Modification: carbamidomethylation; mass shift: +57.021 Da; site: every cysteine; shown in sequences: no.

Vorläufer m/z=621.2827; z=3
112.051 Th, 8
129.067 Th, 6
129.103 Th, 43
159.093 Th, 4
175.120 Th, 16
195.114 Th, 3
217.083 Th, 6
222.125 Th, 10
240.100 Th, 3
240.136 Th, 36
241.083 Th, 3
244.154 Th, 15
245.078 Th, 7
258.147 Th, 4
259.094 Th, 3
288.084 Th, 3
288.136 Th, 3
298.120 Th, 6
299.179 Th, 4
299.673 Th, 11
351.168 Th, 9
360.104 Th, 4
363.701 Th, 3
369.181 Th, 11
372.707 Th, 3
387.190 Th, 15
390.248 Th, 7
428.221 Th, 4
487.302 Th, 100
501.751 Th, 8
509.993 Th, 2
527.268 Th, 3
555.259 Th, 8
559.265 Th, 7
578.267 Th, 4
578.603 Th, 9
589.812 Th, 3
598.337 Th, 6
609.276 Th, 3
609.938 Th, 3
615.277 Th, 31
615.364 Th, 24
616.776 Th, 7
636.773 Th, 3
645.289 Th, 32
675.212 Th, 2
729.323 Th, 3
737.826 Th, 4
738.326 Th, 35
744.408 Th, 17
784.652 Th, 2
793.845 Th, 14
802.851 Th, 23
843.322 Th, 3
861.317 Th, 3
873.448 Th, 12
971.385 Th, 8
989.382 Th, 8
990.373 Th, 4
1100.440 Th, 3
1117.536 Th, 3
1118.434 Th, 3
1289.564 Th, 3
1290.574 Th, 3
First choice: EKEWGDDEEEQPSKR 0.99
Mods: none | Elemental formula: C77H116N22O32 | Monoisotopic mass: 1860.8126 Da | Matched intensity: 78% | Source protein: Spliceosome associated factor 3, U4/U6 recycling protein (SART3, Q15020) | Location: 630-644 | Taxon: Homo sapiens | Order not fixed by the main ion series: S13-K14
Peak annotations:
| m/z | ion |
|---|---|
| 159.093 | Imm-W |
| 175.120 | y1 |
| 217.083 | internal-DE-28 |
| 240.136 | b2-18 |
| 241.083 | internal-EE-18 |
| 244.154 | y4^2 |
| 245.078 | internal-DE |
| 258.147 | b2 |
| 259.094 | internal-EE |
| 288.084 | internal-GDD |
| 299.179 | y5-18^2 |
| 299.673 | y5-17^2 |
| 360.104 | internal-DDE |
| 363.701 | y6-18^2 |
| 369.181 | b3-18 |
| 372.707 | y6^2 |
| 387.190 | b3 |
| 390.248 | y3 |
| 428.221 | y7-18^2 |
| 487.302 | y4 |
| 501.751 | y8^2 |
| 555.259 | b4-18 |
| 559.265 | y9^2 |
| 578.267 | y14^3 |
| 598.337 | y5-17 |
| 615.277 | precursor-18^3 |
| 615.364 | y5 |
| 616.776 | y10^2 |
| 636.773 | y11-17^2 |
| 645.289 | y11^2 |
| 729.323 | y12-18^2 |
| 738.326 | y12^2 |
| 744.408 | y6 |
| 793.845 | y13-18^2 |
| 802.851 | y13^2 |
| 843.322 | b7-17 |
| 873.448 | y7 |
| 971.385 | b8-18 |
| 1118.434 | b9 |
| 1289.564 | y11 |
| 1290.574 | y11 13C |

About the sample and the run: The sample derives from Homo sapiens. These are HCD spectra.